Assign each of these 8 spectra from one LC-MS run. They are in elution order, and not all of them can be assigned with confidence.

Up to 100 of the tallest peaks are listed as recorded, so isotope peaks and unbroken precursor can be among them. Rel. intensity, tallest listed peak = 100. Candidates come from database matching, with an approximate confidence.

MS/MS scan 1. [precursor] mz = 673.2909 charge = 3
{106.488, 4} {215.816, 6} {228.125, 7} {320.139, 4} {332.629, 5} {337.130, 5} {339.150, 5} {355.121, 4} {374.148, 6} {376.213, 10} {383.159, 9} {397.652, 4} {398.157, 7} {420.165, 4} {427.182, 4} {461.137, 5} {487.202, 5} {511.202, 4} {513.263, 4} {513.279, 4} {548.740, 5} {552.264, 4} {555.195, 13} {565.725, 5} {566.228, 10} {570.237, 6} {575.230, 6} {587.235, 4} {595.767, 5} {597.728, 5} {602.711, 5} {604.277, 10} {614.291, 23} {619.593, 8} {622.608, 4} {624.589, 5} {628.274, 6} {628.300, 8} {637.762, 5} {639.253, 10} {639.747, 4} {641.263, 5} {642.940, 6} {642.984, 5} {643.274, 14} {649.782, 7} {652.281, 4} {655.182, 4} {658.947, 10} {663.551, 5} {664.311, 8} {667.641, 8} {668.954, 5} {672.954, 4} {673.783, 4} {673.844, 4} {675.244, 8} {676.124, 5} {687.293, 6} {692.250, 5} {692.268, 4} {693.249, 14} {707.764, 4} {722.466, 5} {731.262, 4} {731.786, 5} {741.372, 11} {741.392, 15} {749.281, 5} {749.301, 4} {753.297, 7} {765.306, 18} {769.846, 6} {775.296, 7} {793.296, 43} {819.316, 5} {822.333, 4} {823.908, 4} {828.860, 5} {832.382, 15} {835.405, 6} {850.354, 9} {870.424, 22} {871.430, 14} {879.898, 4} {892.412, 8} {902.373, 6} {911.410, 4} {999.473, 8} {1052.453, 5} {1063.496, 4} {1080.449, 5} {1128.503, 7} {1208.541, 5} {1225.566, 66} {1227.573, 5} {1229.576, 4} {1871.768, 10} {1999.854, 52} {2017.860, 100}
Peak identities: {"376.21": "y4", "513.28": "y5", "628.30": "y6", "741.39": "y7", "870.42": "y8", "999.47": "y9", "1128.50": "y10", "1225.57": "y11", "832.38": "y15^2+", "355.12": "b2", "555.20": "b4", "692.25": "b5", "793.30": "b6", "639.25": "b10^2+", "753.30": "b12^2+", "1871.77": "b16", "1208.54": "y11-NH3", "604.28": "y11-H2O^2+", "892.41": "y16-NH3^2+", "775.30": "b6-H2O", "565.73": "b9-H2O^2+", "398.16": "a3", "765.31": "a6", "2017.86": "p", "487.20": "internal-EEID", "871.43": "y8 iso1"}
Candidate sequences: {"[Carbamidomethyl]-C[Carbamidomethyl]HAEHTPEEEIDHTGAK": "50%", "C[Carbamidomethyl]H[Carbamidomethyl]AEHTPEEEIDHTGAK": "25%"}
Localization is not certain.

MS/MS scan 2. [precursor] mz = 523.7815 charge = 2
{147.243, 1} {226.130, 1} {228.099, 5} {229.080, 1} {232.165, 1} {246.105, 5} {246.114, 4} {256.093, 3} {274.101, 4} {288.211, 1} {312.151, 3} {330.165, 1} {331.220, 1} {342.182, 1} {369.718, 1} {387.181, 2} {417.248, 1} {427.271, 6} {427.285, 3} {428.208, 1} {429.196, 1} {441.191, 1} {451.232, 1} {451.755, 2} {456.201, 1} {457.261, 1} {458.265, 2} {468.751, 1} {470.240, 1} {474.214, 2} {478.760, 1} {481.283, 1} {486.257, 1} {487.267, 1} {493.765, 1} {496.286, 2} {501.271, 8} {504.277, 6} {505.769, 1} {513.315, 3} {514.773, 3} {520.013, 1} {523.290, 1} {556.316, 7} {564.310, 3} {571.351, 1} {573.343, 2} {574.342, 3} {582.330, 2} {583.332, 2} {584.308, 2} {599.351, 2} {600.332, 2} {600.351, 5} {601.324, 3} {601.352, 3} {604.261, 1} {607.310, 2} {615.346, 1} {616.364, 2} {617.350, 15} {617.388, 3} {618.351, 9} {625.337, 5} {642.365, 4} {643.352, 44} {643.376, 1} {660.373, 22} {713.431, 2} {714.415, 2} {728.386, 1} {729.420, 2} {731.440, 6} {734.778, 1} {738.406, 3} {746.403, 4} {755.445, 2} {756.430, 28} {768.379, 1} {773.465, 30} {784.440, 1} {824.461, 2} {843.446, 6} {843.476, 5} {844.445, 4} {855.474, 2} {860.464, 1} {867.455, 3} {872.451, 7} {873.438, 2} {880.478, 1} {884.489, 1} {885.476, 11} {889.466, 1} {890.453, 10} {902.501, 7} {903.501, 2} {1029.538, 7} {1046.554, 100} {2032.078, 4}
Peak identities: {"331.22": "y2", "573.34": "y4", "660.37": "y5", "773.47": "y6", "902.50": "y7", "451.76": "y7^2+", "274.10": "b2", "387.18": "b3", "474.21": "b4", "872.45": "b7", "427.27": "y3-NH3", "556.32": "y4-NH3", "642.37": "y5-H2O", "643.35": "y5-NH3", "755.45": "y6-H2O", "756.43": "y6-NH3", "884.49": "y7-H2O", "885.48": "y7-NH3", "256.09": "b2-H2O", "456.20": "b4-H2O", "428.21": "b7-NH3^2+", "246.11": "a2", "844.45": "a7", "514.77": "p-H2O^2+", "1046.55": "p", "312.15": "internal-EIS-H2O", "330.17": "internal-EIS", "903.50": "y7 iso1"}
Candidate sequences: {"[Carbamidomethyl]-SEISELRR": "85%"}

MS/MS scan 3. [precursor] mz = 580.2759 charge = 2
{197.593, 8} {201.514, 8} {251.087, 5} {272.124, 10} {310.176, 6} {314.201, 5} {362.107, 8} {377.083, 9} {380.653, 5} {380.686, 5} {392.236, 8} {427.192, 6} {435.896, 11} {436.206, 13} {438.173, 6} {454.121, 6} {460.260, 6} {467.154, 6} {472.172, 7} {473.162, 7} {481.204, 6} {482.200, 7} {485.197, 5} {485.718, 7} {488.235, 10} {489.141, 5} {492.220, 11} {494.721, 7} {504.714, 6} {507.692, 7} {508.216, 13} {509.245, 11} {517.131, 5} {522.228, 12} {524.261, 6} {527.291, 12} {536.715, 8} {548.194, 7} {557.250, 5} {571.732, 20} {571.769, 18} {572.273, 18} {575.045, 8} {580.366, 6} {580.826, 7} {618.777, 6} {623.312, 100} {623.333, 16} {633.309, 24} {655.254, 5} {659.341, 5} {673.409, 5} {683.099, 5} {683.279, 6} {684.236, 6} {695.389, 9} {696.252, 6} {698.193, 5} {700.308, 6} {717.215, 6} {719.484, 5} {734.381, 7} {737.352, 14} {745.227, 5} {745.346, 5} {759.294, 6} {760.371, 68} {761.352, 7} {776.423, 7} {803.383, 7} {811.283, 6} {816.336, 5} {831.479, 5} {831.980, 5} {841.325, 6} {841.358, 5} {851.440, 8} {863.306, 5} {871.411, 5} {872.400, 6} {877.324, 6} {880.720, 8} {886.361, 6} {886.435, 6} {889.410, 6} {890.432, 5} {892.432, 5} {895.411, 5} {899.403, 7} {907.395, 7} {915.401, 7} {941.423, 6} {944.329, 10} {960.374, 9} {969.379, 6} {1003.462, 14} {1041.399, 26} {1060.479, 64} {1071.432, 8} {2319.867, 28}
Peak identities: {"460.26": "y4", "623.31": "y5", "760.37": "y6", "380.69": "y6^2+", "889.41": "y7", "1003.46": "y8", "1060.48": "y9", "700.31": "b6", "871.41": "y7-H2O", "872.40": "y7-NH3", "436.21": "y7-H2O^2+", "522.23": "y9-NH3^2+", "683.28": "b6-NH3", "571.77": "p-NH3^2+", "438.17": "internal-GNEH", "572.27": "p-NH3^2+ iso1"}
Candidate sequences: {"VGNEHYDVAR": "99%"}

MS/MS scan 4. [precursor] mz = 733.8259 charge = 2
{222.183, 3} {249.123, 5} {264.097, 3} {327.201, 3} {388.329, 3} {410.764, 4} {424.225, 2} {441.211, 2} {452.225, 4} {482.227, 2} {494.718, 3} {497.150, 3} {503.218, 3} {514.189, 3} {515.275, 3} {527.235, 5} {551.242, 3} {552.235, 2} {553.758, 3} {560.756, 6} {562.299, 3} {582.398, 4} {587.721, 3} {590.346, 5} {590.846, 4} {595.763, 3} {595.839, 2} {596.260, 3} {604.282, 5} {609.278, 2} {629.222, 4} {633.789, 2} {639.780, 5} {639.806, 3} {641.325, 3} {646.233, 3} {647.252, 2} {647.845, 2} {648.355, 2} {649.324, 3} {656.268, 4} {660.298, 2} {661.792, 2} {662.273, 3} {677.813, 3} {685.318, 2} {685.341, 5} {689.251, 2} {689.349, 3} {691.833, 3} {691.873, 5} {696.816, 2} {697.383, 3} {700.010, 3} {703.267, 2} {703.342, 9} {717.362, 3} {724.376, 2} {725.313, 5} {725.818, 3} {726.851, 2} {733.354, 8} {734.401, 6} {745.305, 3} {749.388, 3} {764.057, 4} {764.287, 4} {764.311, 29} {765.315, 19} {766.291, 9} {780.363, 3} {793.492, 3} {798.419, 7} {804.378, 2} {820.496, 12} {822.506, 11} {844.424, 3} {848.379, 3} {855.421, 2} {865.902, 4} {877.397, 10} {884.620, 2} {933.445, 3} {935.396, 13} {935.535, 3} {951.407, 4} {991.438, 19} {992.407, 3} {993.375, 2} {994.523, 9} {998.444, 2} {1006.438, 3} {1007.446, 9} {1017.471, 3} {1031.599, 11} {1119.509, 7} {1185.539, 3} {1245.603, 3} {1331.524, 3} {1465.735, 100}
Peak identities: {"441.21": "y3", "604.28": "y4", "764.31": "y5", "877.40": "y6", "991.44": "y7", "1119.51": "y8", "595.76": "y9^2+", "660.30": "y10^2+", "703.34": "b6", "551.24": "y8-H2O^2+", "685.34": "b6-H2O", "249.12": "a2", "725.31": "p-NH3^2+", "596.26": "y9^2+ iso1", "725.82": "p-NH3^2+ iso1", "765.32": "y5 iso1"}
Candidate sequences: {"FEAQNIC[Carbamidomethyl]YEHR": "99%"}

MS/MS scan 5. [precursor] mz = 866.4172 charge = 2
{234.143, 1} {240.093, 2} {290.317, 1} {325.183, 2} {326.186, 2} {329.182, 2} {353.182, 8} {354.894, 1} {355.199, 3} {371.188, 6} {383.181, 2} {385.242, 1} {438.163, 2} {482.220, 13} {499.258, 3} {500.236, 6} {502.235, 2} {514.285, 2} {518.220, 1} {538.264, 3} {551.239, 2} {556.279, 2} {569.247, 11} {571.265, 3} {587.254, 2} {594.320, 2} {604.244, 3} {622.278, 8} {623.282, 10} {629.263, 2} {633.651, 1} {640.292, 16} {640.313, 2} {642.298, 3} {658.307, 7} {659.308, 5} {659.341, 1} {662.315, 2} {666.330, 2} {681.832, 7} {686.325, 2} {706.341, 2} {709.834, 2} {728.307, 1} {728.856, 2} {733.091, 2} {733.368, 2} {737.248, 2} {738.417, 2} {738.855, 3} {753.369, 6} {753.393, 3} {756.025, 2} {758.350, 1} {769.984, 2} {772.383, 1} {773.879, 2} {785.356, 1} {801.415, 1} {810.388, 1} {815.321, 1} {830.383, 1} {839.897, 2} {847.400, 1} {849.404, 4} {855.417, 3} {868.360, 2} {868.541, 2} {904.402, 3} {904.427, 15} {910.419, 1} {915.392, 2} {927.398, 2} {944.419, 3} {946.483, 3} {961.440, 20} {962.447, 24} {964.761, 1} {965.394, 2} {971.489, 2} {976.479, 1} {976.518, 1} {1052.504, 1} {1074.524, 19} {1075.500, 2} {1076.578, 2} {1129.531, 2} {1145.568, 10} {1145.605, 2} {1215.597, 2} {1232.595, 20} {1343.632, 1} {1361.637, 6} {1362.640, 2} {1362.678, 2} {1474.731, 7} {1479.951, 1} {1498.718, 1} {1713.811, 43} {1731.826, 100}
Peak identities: {"234.14": "y2", "499.26": "y4", "662.32": "y5", "733.37": "y6", "847.40": "y7", "904.43": "y8", "961.44": "y9", "1074.52": "y10", "1145.57": "y11", "1232.60": "y12", "1474.73": "y14", "371.19": "b3", "500.24": "b4", "587.25": "b5", "658.31": "b6", "1361.64": "b13", "1498.72": "b14", "830.38": "y7-NH3", "944.42": "y9-NH3", "1215.60": "y12-NH3", "728.86": "y14-H2O^2+", "240.09": "b2-H2O", "353.18": "b3-H2O", "482.22": "b4-H2O", "569.25": "b5-H2O", "640.29": "b6-H2O", "753.37": "b7-H2O", "810.39": "b8-H2O", "1052.50": "b11-H2O", "1343.63": "b13-H2O", "1731.83": "p", "329.18": "internal-SAIG", "659.31": "b6 iso1", "962.45": "y9 iso1", "1362.64": "b13 iso1"}
Candidate sequences: {"[Carbamidomethyl]-EAIESAIGGNAYQHSK": "45%", "E[Carbamidomethyl]AIESAIGGNAYQHSK": "20%"}
Localization is not certain.

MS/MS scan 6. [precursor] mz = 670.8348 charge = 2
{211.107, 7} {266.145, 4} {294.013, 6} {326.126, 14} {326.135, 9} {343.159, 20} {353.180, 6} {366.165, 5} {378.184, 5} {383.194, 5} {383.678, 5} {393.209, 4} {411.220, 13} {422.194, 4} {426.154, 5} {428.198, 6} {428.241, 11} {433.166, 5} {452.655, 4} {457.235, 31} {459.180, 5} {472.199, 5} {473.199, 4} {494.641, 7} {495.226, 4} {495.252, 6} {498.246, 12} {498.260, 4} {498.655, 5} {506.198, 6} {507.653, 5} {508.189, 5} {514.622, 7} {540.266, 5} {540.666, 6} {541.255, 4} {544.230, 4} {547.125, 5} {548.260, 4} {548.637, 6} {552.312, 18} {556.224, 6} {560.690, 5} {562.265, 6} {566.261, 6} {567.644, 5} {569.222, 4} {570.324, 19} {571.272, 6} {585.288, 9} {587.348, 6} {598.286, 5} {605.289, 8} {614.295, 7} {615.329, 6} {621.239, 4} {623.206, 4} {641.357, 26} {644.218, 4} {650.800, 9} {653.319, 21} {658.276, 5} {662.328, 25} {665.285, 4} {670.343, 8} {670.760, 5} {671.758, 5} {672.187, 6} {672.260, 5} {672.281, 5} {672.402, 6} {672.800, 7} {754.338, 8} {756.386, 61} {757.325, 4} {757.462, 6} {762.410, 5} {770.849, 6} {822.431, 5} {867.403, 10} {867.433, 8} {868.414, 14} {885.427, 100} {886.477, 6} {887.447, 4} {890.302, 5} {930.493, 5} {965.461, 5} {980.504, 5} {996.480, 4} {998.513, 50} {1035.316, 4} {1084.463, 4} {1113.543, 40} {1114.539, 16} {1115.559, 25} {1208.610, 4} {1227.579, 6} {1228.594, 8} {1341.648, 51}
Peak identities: no ion series assigned
Candidate sequences: none found

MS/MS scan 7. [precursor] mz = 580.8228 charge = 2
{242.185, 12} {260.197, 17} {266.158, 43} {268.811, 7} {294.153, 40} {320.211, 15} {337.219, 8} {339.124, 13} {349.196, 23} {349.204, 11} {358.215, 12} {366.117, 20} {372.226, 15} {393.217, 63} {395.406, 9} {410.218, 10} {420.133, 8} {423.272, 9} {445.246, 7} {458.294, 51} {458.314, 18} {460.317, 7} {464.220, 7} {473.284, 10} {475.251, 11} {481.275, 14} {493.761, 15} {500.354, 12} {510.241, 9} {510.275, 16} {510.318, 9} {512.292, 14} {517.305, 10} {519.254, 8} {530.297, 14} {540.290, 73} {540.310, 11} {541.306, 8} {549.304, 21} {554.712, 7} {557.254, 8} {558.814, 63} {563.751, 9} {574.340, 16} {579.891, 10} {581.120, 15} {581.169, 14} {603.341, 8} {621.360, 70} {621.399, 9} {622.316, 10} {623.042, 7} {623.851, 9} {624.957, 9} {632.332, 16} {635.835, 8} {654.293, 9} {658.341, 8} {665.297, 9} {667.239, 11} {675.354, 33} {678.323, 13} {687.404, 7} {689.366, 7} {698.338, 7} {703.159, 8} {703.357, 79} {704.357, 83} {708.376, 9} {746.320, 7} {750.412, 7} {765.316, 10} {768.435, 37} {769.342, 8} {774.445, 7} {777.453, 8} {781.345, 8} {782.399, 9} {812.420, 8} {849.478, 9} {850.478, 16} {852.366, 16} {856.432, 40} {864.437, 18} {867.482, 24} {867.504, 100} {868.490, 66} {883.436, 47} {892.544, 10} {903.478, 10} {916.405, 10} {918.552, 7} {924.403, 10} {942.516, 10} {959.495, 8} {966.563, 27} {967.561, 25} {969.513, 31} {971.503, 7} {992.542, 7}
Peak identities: {"260.20": "y2", "458.29": "y4", "621.36": "y5", "768.44": "y6", "867.50": "y7", "966.56": "y8", "294.15": "b2", "393.22": "b3", "540.29": "b4", "703.36": "b5", "242.19": "y2-H2O", "603.34": "y5-H2O", "750.41": "y6-H2O", "849.48": "y7-H2O", "850.48": "y7-NH3", "782.40": "b6-H2O", "883.44": "b7-H2O", "266.16": "a2", "475.25": "internal-YPTL", "967.56": "y8 iso1"}
Candidate sequences: {"[Carbamidomethyl]-HVVFYPTLK": "70%", "H[Carbamidomethyl]VVFYPTLK": "5%"}
Localization is not certain.

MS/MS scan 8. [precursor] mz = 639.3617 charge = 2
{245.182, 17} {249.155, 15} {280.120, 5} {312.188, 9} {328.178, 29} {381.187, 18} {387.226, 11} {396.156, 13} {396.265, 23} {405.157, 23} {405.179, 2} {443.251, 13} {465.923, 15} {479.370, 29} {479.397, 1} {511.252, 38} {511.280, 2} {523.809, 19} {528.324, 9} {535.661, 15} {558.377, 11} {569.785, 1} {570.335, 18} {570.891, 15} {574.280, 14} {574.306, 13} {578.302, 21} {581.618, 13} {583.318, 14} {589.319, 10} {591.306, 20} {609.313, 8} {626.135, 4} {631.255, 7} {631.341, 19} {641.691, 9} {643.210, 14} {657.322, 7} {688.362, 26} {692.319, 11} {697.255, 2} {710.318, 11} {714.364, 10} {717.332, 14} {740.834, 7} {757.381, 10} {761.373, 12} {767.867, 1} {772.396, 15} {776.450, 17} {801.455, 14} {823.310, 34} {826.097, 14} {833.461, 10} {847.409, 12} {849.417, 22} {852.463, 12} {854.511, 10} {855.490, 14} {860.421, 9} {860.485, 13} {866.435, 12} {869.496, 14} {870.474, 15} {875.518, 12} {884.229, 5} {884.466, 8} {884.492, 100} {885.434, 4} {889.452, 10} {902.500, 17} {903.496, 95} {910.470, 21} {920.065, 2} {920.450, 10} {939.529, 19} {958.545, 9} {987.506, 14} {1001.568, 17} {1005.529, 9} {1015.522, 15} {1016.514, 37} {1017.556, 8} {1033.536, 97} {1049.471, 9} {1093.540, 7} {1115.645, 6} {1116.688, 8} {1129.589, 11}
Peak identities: {"245.18": "y2", "1001.57": "y8", "591.31": "b4", "688.36": "b5", "801.46": "b6", "902.50": "b7", "1033.54": "b8", "854.51": "y7-H2O", "855.49": "y7-NH3", "574.28": "b4-NH3", "884.49": "b7-H2O", "1015.52": "b8-H2O", "1016.51": "b8-NH3", "1129.59": "b9-NH3", "249.16": "a2"}
Candidate sequences: {"YLEK[Carbamidomethyl]PITMLL": "55%", "YLE[Carbamidomethyl]KPITMLL": "10%"}
Localization is not certain.

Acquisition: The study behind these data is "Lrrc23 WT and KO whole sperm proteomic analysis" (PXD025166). Source organism: Mus musculus. Sample details: material: sperm; genotype: Lrrc23 knockout; extract: urea lysate, trypsin digest. Digestion was done with trypsin. Which instrument? timsTOF Pro.